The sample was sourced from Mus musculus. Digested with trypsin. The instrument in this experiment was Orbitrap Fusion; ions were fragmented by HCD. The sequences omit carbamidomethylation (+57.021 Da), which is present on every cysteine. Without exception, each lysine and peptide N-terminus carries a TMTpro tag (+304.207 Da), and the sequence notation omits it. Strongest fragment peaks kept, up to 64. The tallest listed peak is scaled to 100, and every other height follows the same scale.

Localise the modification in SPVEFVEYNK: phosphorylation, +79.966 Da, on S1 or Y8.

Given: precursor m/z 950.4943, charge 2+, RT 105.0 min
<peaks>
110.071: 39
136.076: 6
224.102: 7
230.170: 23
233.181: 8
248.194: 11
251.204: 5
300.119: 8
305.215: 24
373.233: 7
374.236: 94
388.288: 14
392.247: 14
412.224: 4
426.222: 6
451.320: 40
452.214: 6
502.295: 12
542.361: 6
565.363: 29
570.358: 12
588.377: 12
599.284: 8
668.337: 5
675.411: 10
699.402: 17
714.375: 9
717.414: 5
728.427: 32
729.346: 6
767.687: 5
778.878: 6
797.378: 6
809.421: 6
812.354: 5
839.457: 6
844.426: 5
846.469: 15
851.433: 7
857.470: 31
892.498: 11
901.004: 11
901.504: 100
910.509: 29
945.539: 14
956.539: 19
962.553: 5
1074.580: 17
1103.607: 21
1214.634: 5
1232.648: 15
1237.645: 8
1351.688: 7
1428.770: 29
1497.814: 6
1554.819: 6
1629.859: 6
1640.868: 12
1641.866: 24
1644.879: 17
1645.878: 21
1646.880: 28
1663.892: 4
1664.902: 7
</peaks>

The peptide is S[+79.9663]PVEFVEYNK; the site is S1. The site that agrees with y3 at 728.427, y4 at 857.470 and y9 at 1428.770 is S1 and not Y8.

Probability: 0.99
Peaks accounted for: 451.320 y1, 565.363 y2, 728.427 y3, 857.470 y4, 956.539 y5, 1103.607 y6, 1232.648 y7, 1428.770 y9, 668.337 b3, 797.378 b4, 839.457 y4-H2O, 1214.634 y7-H2O, 570.358 b3-H3PO4, 699.402 b4-H3PO4, 846.469 b5-H3PO4, 945.539 b6-H3PO4, 1074.580 b7-H3PO4, 1237.645 b8-H3PO4, 1351.688 b9-H3PO4, 901.504 precursor-H3PO4^2, 136.076 imm Y, 305.215 cleaved tag